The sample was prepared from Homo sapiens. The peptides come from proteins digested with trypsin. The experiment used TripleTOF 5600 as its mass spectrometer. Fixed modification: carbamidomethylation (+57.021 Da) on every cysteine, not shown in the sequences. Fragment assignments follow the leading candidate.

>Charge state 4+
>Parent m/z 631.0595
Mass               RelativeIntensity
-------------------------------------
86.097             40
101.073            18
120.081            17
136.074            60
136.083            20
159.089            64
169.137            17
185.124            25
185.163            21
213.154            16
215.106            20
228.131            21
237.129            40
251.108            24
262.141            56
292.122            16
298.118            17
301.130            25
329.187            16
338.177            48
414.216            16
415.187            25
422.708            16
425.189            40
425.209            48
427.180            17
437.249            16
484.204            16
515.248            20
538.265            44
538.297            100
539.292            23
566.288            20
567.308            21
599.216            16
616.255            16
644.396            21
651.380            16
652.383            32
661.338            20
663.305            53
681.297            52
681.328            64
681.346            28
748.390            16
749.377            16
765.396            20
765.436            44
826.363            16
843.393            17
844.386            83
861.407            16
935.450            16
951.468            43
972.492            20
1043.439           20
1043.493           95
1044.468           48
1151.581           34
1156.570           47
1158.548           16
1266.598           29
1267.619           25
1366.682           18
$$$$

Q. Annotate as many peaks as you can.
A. 262.141 (y2), 425.209 (y3), 538.297 (y4), 651.380 (y5), 1151.581 (y9), 1266.598 (y10), 338.177 (b3), 437.249 (b4), 566.288 (b5), 681.328 (b6), 844.386 (b7), 1043.493 (b9), 1156.570 (b10), 748.390 (y6-NH3), 663.305 (b6-H2O), 826.363 (b7-H2O), 215.106 (internal-VD), 301.130 (internal-WN), 414.216 (internal-WNI), 415.187 (internal-VDAE), 86.097 (immonium L/I), 101.073 (immonium Q), 136.074 (immonium Y), 159.089 (immonium W)

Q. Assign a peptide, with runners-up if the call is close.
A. VHTVEDYQAIVDAEWNILYDK (confidence 98%)

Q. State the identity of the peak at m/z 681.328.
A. That's b6 at m/z 681.328, in other words the first 6 residues (VHTVED), charge 1+.

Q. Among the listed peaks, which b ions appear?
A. b3, b4, b5, b6, b7, b9 and b10.

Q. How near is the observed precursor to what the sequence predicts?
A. m/z calculated: 631.0616. Resulting error: -3.3 ppm.

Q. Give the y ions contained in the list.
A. y2, y3, y4, y5, y9 and y10.